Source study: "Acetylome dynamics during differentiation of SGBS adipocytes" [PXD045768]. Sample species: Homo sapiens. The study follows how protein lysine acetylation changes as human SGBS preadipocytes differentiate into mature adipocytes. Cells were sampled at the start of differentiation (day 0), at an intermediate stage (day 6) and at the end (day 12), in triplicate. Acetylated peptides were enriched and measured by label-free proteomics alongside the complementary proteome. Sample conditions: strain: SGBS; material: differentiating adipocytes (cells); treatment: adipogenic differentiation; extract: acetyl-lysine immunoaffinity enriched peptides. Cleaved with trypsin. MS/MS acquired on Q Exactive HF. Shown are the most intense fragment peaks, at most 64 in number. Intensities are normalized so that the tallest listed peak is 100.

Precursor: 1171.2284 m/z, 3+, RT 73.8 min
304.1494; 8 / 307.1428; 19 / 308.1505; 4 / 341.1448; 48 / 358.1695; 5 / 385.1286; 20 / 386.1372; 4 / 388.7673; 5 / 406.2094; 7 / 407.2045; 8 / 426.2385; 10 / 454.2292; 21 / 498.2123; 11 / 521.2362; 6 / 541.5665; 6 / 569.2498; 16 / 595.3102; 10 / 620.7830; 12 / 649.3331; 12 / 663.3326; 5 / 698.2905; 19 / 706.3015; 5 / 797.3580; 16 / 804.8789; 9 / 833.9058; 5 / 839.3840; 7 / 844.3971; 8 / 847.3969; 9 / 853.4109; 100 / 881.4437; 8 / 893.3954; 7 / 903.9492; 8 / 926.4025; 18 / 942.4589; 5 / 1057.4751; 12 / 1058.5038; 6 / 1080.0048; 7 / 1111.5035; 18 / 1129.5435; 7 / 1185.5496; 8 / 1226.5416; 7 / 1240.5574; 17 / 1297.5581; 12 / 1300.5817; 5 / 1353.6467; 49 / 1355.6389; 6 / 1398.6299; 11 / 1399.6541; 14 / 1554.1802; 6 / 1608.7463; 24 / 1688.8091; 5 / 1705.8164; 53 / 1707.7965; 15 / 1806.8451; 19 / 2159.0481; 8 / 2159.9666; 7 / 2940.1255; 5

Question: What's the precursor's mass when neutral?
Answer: 3510.663 Da, where the mass equals 3 times (m/z − 1.00728).

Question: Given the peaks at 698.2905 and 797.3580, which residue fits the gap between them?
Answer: Gap: 99.0675 | Match: valine (V) | Residue mass: 99.0684

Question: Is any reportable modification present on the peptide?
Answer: Yes. To be listed: carbamidomethylation on C3 and carbamidomethylation on C30.

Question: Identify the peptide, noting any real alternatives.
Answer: SHC[Carbamidomethyl]IAEVEKDAIPENLPPLTADFAEDKDVC[Carbamidomethyl]K - almost certain, 99%

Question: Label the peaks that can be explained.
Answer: y15++ (853.4109), y15 (1705.8164), b12 (1353.6467), internal-PEN (341.1448), y14 (1608.7463), internal-IPEN (454.2292), b3 (385.1286), b16 (1806.8451), y2 (307.1428), b6 (698.2905), b8 (926.4025), y9 (1111.5035), b11 (1240.5574), b7 (797.3580), b5 (569.2498), y5 (649.3331), y11 (1297.5581), b11++ (620.7830), y12 (1398.6299), b4 (498.2123), internal-PPLTAD (595.3102), y14++ (804.8789), b15++ (847.3969), b16++ (903.9492), y15-H2O++ (844.3971), y19 (2159.0481), y7 (893.3954), y10 (1226.5416), y3 (406.2094), y19++ (1080.0048), y4 (521.2362), y15-NH3 (1688.8091)